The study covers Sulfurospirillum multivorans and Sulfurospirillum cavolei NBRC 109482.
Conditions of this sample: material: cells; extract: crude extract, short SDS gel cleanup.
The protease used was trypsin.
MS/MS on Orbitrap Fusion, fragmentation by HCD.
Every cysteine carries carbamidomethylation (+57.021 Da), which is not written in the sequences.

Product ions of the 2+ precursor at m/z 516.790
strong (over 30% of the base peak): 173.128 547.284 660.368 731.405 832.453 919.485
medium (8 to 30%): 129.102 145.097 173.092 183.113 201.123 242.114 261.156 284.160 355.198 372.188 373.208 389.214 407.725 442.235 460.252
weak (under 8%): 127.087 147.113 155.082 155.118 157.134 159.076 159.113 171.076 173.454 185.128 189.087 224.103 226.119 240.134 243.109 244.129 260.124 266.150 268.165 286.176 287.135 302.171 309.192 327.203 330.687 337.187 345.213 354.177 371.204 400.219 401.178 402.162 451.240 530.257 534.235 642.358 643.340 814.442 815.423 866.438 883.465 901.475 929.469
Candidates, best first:
- ISTAISAQNK, confident, 99%
Mods: none
Molecular formula: C43H77N13O16
Bonds covered: 9 of 9
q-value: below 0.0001
Source protein: Large ribosomal subunit protein uL29 (rpmC, A0AA86AQC0)
Species: Sulfurospirillum multivorans
Residues whose order the peaks leave open: none
Identified fragments: 129.102 -> y1-H2O; 145.097 -> TA-CO internal; 147.113 -> y1; 155.082 -> TA-H2O internal; 157.134 -> AI-CO internal; 159.076 -> SA internal; 171.076 -> ST-H2O internal; 173.092 -> TA internal; 173.128 -> a2; 183.113 -> b2-H2O; 185.128 -> AI internal; 189.087 -> ST internal; 201.123 -> b2; 242.114 -> STA-H2O internal; 243.109 -> QN internal; 244.129 -> y2-NH3; 260.124 -> STA internal; 261.156 -> y2; 268.165 -> TAI-H2O internal; 284.160 -> b3-H2O; 286.176 -> TAI internal; 287.135 -> SAQ internal; 302.171 -> b3; 330.687 -> y6^2; 345.213 -> a4; 355.198 -> b4-H2O; 371.204 -> y3-H2O; 372.188 -> y3-NH3; 373.208 -> b4; 389.214 -> y3; 400.219 -> ISAQ internal; 401.178 -> SAQN internal; 407.725 -> y8-H2O^2; 451.240 -> y9-H2O^2; 460.252 -> y4; 530.257 -> y5-NH3; 547.284 -> y5; 642.358 -> y6-H2O; 643.340 -> y6-NH3; 660.368 -> y6; 731.405 -> y7; 814.442 -> y8-H2O; 815.423 -> y8-NH3; 832.453 -> y8; 901.475 -> y9-H2O; 919.485 -> y9